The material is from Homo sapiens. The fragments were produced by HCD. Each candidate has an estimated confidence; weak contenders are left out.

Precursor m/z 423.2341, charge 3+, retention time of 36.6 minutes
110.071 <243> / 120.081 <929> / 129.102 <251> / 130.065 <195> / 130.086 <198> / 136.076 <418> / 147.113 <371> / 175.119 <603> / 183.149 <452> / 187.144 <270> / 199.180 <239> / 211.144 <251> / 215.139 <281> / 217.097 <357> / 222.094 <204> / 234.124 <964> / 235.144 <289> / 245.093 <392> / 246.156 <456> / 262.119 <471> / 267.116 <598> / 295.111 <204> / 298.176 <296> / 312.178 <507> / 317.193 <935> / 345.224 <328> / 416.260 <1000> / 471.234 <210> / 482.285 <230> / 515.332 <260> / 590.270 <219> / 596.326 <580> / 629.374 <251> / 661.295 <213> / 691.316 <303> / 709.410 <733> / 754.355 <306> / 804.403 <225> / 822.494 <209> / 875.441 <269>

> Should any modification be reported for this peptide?
Modifications to report: none.

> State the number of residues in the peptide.
11 residues long.

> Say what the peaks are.
y1: 175.12
y2: 246.16
y3: 345.22
y4: 482.29
y5: 596.33
y6: 709.41
y7: 822.49
b2: 262.12
b2-NH3: 245.09
a2: 234.12
internal SPI: 298.18
H immonium: 110.07
F immonium: 120.08

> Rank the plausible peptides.
NFSPIINHVAR [0.99]

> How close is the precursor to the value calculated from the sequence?
That is an error of -2.2 ppm, since the calculated m/z is 423.2350.

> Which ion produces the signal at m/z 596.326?
m/z 596.326 represents y5, namely the last 5 residues (NHVAR), charge 1+.